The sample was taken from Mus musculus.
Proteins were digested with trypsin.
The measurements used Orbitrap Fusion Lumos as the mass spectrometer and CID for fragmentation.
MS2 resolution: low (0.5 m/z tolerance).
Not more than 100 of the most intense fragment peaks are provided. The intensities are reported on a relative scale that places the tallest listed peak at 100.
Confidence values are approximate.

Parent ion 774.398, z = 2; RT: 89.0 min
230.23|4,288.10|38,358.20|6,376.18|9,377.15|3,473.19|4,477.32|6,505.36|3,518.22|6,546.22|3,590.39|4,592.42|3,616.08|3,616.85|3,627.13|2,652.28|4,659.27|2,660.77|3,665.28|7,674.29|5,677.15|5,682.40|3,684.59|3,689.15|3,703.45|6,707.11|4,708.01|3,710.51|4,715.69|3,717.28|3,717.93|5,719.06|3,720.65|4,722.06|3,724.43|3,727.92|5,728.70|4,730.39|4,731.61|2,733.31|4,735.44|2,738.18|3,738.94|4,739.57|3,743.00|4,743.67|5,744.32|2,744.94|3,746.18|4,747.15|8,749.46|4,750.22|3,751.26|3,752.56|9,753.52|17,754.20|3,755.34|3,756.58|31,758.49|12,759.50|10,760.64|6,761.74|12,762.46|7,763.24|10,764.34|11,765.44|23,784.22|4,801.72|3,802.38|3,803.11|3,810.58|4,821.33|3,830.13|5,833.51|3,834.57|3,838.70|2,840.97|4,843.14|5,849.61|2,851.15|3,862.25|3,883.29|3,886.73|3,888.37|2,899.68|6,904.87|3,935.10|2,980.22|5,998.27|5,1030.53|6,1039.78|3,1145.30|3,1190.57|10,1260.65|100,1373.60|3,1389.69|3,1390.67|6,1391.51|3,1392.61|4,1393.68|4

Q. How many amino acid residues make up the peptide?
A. A total of 10 residues.

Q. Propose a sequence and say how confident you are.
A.
1. (tmt)-QC(cam)FVSFFDLR 99%

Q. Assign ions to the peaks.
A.
y(2)	288.10
b(1)	358.20
b(2)	518.22
b(3)	665.28
b(4)	764.34
parent-H2O²⁺	765.44
y(8)	1030.53
y(9)	1190.57
b(8)	1260.65
b(9)	1373.60

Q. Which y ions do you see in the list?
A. y2, y8 and y9.

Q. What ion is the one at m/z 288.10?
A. The signal at m/z 288.10 corresponds to y(2), namely the last 2 residues (LR), charge 1+.